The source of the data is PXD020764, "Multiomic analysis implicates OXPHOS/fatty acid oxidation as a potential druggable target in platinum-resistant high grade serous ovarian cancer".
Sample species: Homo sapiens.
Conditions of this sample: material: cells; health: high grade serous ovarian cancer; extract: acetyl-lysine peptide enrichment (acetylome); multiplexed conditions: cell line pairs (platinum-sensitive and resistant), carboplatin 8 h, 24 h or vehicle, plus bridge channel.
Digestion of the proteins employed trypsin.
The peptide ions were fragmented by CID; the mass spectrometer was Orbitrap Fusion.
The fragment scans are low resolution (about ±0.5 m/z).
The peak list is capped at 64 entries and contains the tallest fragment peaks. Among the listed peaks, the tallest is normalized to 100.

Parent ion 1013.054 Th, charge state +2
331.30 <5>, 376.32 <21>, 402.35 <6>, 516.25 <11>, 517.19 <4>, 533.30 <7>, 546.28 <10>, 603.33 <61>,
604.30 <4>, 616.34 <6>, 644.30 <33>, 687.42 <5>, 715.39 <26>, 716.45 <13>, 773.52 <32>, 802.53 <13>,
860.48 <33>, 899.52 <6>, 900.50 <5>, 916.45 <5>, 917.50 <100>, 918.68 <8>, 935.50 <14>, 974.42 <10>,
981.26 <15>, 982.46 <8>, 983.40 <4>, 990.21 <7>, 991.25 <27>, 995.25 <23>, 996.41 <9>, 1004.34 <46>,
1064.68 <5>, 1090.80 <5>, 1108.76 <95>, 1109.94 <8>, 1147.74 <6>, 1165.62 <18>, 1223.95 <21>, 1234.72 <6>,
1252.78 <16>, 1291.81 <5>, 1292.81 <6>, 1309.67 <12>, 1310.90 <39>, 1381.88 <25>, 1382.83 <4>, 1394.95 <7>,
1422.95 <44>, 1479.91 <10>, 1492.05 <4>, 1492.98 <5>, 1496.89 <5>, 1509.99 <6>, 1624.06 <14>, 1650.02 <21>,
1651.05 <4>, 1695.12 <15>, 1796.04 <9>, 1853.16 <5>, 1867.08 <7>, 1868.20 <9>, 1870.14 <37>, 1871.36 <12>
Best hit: [TMT6plex]-TANQASDTFSGIGK[Acetyl]K[TMT6plex]
ID confidence: 99%
Backbone bonds with an ion: 13 of 14
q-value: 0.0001
Stretches of unproven order: T8-F9
Peak assignments: b1 (331.30), y1 (376.32), b2 (402.35), b3 (516.25), b3 isotope (517.19), y2 or y8-H2O++ (546.28), y3 (603.33), y3 isotope (604.30), a4 (616.34), b4 (644.30), a5 (687.42), b5 (715.39), y5 (773.52), b6 (802.53), y6 (860.48), b7-H2O (899.52), b7 (917.50), b7 isotope (918.68), p-H2O++ (1004.34), y8-H2O (1090.80), y8 (1108.76), y8 isotope (1109.94), b9-H2O (1147.74), b9 (1165.62), y9 (1223.95), b10-H2O (1234.72), b10 (1252.78), b11-H2O (1291.81), b11 (1309.67), y10 (1310.90), y11 (1381.88), y11 isotope (1382.83), a12 (1394.95), b12 (1422.95), b13 (1479.91), y12-H2O (1492.05), y12-NH3 (1492.98), y12 (1509.99), y13 (1624.06), b14 (1650.02), b14 isotope (1651.05), y14 (1695.12)